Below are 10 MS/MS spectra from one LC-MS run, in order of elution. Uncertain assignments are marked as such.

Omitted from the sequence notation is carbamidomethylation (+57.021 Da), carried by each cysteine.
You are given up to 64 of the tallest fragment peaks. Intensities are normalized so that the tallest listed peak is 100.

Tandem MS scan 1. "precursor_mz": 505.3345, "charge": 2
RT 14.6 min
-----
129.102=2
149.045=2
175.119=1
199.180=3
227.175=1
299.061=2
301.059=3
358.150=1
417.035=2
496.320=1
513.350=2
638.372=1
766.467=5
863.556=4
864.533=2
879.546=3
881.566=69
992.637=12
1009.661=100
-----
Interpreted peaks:
- y4, 513.350
- b2, 227.175
- b7, 863.556
- y1-H2O, 129.102
- y4-NH3, 496.320
- y6-NH3, 766.467
- y7-NH3, 879.546
- a2, 199.180
- precursor, 1009.661
Peptide call: LLNRPLRK
Match confidence: 85%
Alternatives: nothing close
Chemical formula: C45H84N16O10
Protein: Snake venom metalloproteinase (A0A1L8D646)
Protein positions: 392-399

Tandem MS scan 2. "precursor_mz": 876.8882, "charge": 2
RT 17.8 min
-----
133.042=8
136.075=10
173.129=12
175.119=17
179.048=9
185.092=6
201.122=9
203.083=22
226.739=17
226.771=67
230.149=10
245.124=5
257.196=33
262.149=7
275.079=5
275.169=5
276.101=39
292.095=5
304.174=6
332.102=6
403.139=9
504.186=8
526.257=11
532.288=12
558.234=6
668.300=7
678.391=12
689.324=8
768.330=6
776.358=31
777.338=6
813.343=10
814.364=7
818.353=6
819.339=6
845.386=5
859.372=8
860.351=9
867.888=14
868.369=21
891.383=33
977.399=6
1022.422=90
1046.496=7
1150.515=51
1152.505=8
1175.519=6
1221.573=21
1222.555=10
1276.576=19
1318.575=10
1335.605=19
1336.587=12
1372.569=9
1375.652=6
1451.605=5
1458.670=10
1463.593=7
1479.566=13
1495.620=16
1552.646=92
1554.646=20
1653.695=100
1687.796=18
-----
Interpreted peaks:
- y1, 175.119
- y2, 262.149
- y4, 526.257
- y5, 689.324
- y6, 776.358
- y7, 891.383
- y8, 1022.422
- y9, 1150.515
- y10, 1221.573
- y11, 1335.605
- y11^2, 668.300
- y12, 1495.620
- y13, 1552.646
- y14, 1653.695
- b2, 201.122
- b9, 977.399
- y2-NH3, 245.124
- y11-NH3, 1318.575
- y14-H2O^2, 818.353
- a2, 173.129
- a3, 230.149
- precursor-H2O^2, 867.888
- precursor-NH3^2, 868.369
- int(CN), 275.079
- int(GCN), 332.102
- int(GCNA), 403.139
- C(cam) immonium, 133.042
- Y immonium, 136.075
Peptide call: VTGCNAKMDSYTYSR
Match confidence: 75%
Alternatives: nothing close

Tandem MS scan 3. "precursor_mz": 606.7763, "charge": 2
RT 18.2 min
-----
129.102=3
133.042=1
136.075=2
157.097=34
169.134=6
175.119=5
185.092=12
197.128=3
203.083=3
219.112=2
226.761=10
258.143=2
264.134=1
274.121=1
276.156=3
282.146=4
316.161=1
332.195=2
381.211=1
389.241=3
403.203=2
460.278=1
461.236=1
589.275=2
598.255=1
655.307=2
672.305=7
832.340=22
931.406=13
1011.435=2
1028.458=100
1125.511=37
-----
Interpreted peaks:
- y1, 175.119
- y5, 672.305
- y6, 832.340
- y7, 931.406
- y8, 1028.458
- y9, 1125.511
- b2, 185.092
- b3, 282.146
- b4, 381.211
- y8-NH3, 1011.435
- b3-H2O, 264.134
- a2, 157.097
- int(PV-CO), 169.134
- int(PV), 197.128
- C(cam) immonium, 133.042
- Y immonium, 136.075
Peptide call: SPPVCGNYYR
Match confidence: 99%
Alternatives: nothing close
Chemical formula: C53H77N15O16S
Protein: BATXSVMPII5 (A0A1L8D675)
Protein positions: 398-407

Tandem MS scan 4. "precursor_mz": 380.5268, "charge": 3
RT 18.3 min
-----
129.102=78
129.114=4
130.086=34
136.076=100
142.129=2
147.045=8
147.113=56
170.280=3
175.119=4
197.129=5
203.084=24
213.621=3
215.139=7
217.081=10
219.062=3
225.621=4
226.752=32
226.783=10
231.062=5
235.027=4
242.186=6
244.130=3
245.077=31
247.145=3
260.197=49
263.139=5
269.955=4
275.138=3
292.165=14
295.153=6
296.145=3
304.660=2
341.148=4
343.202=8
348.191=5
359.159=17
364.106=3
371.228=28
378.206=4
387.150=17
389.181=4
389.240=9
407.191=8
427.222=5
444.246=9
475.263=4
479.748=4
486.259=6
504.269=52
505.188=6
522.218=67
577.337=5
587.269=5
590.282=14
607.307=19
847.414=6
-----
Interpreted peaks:
- y1, 147.113
- y2, 260.197
- y3, 389.240
- y4, 504.269
- y7, 847.414
- b2, 292.165
- b3, 407.191
- b4, 522.218
- y1-H2O, 129.102
- y1-NH3, 130.086
- y2-H2O, 242.186
- y3-H2O, 371.228
- y4-H2O, 486.259
- b2-NH3, 275.138
- b3-H2O, 389.181
- b4-NH3, 505.188
- int(DE-CO), 217.081
- int(DD), 231.062
- int(KD), 244.130
- int(DE), 245.077
- int(KDD), 359.159
- Y immonium, 136.076
Peptide call: YKDDLDEIK via the M+1 peak
Match confidence: 99%
Alternatives: nothing close
Chemical formula: C50H79N11O19

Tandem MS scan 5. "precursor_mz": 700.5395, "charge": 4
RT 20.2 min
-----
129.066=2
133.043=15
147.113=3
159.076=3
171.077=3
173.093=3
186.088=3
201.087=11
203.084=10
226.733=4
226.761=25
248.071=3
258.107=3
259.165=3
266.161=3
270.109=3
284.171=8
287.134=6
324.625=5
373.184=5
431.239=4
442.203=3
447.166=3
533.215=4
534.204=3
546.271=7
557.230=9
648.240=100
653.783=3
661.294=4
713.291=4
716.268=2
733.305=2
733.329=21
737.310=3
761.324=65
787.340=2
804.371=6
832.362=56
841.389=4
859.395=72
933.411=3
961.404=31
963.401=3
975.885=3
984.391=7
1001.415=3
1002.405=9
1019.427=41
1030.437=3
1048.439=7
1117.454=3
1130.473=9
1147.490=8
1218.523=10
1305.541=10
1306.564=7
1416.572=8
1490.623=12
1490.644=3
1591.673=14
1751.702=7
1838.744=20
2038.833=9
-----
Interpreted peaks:
- y1, 147.113
- y2, 284.171
- y3, 431.239
- y4, 546.271
- y5, 661.294
- y7, 859.395
- y7^3, 287.134
- y8, 1019.427
- y9, 1147.490
- y10, 1218.523
- y11, 1305.541
- y13, 1490.623
- y14, 1591.673
- y15, 1751.702
- y16, 1838.744
- y17^2, 984.391
- y18, 2038.833
- b3, 373.184
- b4, 533.215
- b5, 648.240
- b5^2, 324.625
- b6, 761.324
- b7, 832.362
- b8, 961.404
- b9, 1048.439
- y2-H2O, 266.161
- y7-H2O, 841.389
- y8-H2O, 1001.415
- y8-NH3, 1002.405
- y9-NH3, 1130.473
- y12-NH3, 1416.572
- y13-NH3^2, 737.310
- y14-H2O^2, 787.340
- y17-NH3^2, 975.885
- b4-H2O^2, 258.107
- b9-H2O, 1030.437
- a6, 733.329
- a7, 804.371
- a8, 933.411
- int(TG), 159.076
- int(AE-CO), 173.093
- int(GQ), 186.088
- int(AE), 201.087
- int(SC), 248.071
- int(CTGQ), 447.166
- int(PTDDFH), 713.291
- C(cam) immonium, 133.043
Peptide call: RSECDIAESCTGQSAQCPTDDFHK
Match confidence: 99%
Alternatives: nothing close
Chemical formula: C110H171N35O45S3
Protein: Snake venom metalloproteinase (A0A1L8D5X7)
Protein positions: 465-488

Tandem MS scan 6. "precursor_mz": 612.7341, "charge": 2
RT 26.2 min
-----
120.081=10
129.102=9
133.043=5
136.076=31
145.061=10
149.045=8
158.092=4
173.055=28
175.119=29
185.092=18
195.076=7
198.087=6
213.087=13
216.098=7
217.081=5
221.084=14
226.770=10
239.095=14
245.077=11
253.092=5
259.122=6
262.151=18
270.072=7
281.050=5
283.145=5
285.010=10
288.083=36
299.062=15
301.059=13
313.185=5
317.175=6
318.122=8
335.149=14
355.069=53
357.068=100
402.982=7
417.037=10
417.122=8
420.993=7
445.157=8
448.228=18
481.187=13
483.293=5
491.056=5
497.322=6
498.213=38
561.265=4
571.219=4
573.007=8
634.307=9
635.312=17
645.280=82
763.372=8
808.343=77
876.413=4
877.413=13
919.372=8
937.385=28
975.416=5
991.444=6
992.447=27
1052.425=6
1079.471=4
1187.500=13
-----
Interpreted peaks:
- y1, 175.119
- y2, 335.149
- y3, 498.213
- y4, 645.280
- y5, 808.343
- y6, 937.385
- b2, 173.055
- b3, 288.083
- b4, 417.122
- y1-NH3, 158.092
- y2-NH3, 318.122
- y3-NH3, 481.187
- y6-H2O, 919.372
- b3-H2O, 270.072
- a2, 145.061
- int(DE-CO), 217.081
- int(DE), 245.077
- F immonium, 120.081
- C(cam) immonium, 133.043
- Y immonium, 136.076
Peptide call: N[+0.9840]GDEYFYCR
Match confidence: 98%
Alternatives: nothing close
Chemical formula: C53H69N13O19S

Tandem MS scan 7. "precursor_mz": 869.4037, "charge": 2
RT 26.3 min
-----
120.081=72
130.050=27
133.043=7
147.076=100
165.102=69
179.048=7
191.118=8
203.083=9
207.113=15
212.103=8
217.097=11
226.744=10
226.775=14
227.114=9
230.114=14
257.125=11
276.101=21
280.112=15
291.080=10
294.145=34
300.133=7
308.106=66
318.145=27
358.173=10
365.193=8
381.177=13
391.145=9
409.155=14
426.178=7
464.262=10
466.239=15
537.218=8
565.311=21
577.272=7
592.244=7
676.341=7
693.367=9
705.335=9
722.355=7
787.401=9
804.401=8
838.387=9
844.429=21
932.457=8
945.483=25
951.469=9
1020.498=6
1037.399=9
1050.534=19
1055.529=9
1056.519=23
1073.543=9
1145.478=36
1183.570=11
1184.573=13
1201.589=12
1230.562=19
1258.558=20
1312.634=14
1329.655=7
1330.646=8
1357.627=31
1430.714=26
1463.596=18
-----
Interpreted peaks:
- y1, 147.076
- y2, 294.145
- y3, 381.177
- y7, 787.401
- y8, 844.429
- y9, 945.483
- y10, 1073.543
- y11, 1201.589
- y12, 1329.655
- y13, 1430.714
- b2, 308.106
- b3, 409.155
- b4, 537.218
- b10, 1145.478
- b11, 1258.558
- b12, 1357.627
- y1-NH3, 130.050
- y10-H2O, 1055.529
- y10-NH3, 1056.519
- y11-H2O, 1183.570
- y11-NH3, 1184.573
- y12-NH3, 1312.634
- b3-H2O, 391.145
- a2, 280.112
- a11, 1230.562
- int(TQ-H2O), 212.103
- int(TQ), 230.114
- int(QQ), 257.125
- int(TQQ), 358.173
- int(GGHL), 365.193
- F immonium, 120.081
- C(cam) immonium, 133.043
Peptide call: FCTQQQTGGHLVSFQ
Match confidence: 99%
Alternatives: nothing close
Chemical formula: C75H112N22O24S

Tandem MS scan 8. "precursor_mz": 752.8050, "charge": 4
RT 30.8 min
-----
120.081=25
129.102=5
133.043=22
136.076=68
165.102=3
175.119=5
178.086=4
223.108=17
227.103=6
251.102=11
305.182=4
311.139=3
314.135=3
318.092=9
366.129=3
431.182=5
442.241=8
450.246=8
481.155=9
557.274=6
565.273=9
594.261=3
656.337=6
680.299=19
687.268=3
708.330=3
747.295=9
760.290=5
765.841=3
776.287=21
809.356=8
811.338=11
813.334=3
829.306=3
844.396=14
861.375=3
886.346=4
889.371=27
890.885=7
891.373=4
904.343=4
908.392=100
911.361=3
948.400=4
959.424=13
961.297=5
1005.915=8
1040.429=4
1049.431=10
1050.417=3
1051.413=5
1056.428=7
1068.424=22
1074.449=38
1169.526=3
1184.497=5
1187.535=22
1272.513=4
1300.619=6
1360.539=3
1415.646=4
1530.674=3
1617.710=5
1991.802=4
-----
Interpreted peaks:
- y1, 175.119
- y3, 450.246
- y4, 565.273
- y5, 680.299
- y6, 811.338
- y7, 908.392
- y8, 1068.424
- y10, 1272.513
- b7, 776.287
- b8, 889.371
- b19^2, 1050.417
- y7-NH3, 891.373
- b11-H2O, 1184.497
- a8, 861.375
- int(PES), 314.135
- F immonium, 120.081
- C(cam) immonium, 133.043
Peptide call: AAKDDCDLPESCTGQSGFCPMDDFQR via the M+1 peak
Match confidence: 90%
Alternatives: nothing close
Chemical formula: C121H183N35O47S4
Protein: Snake venom metalloproteinase (A0A1L8D646)
Protein positions: 464-489

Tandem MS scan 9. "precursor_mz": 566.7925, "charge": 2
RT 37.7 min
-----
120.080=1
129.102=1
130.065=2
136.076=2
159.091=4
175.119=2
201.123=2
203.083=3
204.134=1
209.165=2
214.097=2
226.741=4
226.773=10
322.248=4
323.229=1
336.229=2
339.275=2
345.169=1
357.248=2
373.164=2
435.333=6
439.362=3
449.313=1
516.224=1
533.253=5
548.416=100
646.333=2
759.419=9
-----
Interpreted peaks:
- y1, 175.119
- y4, 533.253
- y5, 646.333
- y6, 759.419
- b2, 373.164
- y4-NH3, 516.224
- a2, 345.169
- W immonium, 159.091
Peptide call: WWIIPCTR via the M+1 peak
Match confidence: 85%
Alternatives: nothing close
Chemical formula: C54H78N14O11S

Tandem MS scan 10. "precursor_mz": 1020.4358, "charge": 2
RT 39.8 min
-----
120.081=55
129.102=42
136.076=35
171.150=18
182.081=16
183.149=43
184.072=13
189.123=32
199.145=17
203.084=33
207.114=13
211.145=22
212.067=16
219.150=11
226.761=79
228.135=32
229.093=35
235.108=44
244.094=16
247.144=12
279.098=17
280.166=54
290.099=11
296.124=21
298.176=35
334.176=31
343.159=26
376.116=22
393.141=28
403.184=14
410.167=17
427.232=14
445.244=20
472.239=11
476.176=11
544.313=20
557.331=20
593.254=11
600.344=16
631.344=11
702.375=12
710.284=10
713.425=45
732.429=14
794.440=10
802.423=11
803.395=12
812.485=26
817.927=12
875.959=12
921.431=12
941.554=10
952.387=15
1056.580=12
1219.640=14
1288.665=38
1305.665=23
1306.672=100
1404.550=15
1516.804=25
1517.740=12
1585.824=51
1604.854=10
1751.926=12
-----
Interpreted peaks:
- y1, 182.081
- y2, 296.124
- y3, 410.167
- b2, 235.108
- b6, 710.284
- b8, 952.387
- b12, 1404.550
- y2-NH3, 279.098
- y3-NH3, 393.141
- a2, 207.114
- F immonium, 120.081
- Y immonium, 136.076
Peptide call: FSDCSLNQYSSDLINNY
Match confidence: 90%
Alternatives: nothing close
Chemical formula: C87H126N22O33S

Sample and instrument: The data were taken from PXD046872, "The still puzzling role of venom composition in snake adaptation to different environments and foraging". Experimental condition: material: venom (pooled per species); extract: in-solution tryptic digest (FASP); setting: wild-caught, Amazon rainforest. Digestion of the proteins employed trypsin. Data were collected on Orbitrap Exploris 480.